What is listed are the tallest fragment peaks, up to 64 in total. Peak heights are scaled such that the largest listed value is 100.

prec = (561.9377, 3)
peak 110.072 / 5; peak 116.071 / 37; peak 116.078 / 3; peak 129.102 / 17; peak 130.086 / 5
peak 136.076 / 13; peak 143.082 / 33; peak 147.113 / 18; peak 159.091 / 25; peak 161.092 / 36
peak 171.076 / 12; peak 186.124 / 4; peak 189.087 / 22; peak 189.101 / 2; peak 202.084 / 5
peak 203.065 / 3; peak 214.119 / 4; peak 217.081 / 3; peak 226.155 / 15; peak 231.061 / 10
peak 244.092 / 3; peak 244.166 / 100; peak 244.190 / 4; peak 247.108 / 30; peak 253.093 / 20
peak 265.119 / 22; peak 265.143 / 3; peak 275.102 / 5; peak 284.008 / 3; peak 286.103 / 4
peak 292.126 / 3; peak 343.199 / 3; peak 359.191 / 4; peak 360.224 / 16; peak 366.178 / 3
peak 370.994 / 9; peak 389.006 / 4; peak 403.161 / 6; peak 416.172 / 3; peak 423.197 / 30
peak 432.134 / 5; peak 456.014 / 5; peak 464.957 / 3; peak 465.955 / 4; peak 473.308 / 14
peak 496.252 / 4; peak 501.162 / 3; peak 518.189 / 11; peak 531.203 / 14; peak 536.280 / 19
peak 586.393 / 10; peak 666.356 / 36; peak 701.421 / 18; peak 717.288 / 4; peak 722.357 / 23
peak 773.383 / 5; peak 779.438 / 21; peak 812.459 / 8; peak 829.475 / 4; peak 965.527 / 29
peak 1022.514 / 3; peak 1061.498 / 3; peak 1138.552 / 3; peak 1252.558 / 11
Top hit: STDDSNVWIGLHDPK
Estimated probability: 99%
Modifications: none
Molecular formula: C73H110N20O26
Mass error: +0.7 ppm
Residues the ladder does not order: S1-T2, D3-V7, G10-L11
Peak identities:
- 147.113: y1
- 244.166: y2
- 359.191: y3
- 496.252: y4
- 666.356: y6
- 779.438: y7
- 965.527: y8
- 189.087: b2
- 129.102: y1-H2O
- 130.086: y1-NH3
- 226.155: y2-H2O
- 171.076: b2-H2O
- 286.103: b3-H2O
- 161.092: a2
- 366.178: internal LHD
- 423.197: internal GLHD
- 432.134: internal DDSN
- 110.072: imm H
- 159.091: imm W

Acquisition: The material is from Homo sapiens. Fragmentation = HCD.